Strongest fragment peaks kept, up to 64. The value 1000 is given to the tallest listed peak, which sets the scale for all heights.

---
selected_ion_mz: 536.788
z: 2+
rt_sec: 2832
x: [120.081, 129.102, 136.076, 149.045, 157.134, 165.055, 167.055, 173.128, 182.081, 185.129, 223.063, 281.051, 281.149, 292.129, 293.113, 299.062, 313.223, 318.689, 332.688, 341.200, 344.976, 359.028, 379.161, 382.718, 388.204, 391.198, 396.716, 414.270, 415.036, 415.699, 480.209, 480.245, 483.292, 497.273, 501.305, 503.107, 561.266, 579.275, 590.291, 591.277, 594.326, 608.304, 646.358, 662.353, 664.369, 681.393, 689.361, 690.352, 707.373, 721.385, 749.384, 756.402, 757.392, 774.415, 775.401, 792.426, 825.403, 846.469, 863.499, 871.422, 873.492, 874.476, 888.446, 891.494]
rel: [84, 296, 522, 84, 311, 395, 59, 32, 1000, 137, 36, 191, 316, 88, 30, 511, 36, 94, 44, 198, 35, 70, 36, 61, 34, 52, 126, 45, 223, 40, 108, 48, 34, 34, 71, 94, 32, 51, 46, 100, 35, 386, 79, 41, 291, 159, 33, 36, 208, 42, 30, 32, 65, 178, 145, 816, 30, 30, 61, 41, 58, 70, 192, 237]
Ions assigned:
182.081,y1
281.149,y2
888.446,y7
185.129,b2
313.223,b3
414.270,b4
501.305,b5
664.369,b6
332.688,b6²⁺
792.426,b7
396.716,b7²⁺
891.494,b8
391.198,y3-H2O
871.422,y7-NH3
483.292,b5-H2O
646.358,b6-H2O
774.415,b7-H2O
775.401,b7-NH3
388.204,b7-NH3²⁺
873.492,b8-H2O
874.476,b8-NH3
157.134,a2
863.499,a8
292.129,internal YQ
379.161,internal SYQ
480.209,internal TSYQ
480.245,internal KTSY
136.076,Imm-Y
Proposed peptide: ALKTSYQVY - secure
Elemental formula: C50H77N11O15
Calculated mass: 1071.5601 Da
Intensity explained: 57%
Source protein: Scavenger receptor cysteine-rich type 1 protein M130 (CD163, Q86VB7)
Residues: 419-427
Observed mass: 1071.561 Da

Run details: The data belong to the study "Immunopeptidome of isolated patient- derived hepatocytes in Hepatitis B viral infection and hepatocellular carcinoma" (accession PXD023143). The sample derives from Homo sapiens. Sample conditions: extract: HLA-I bound peptides (immunoprecipitation). Note that the peptides were measured with no protease digestion. Instrument used: Orbitrap Fusion Lumos. Fragmentation used: HCD.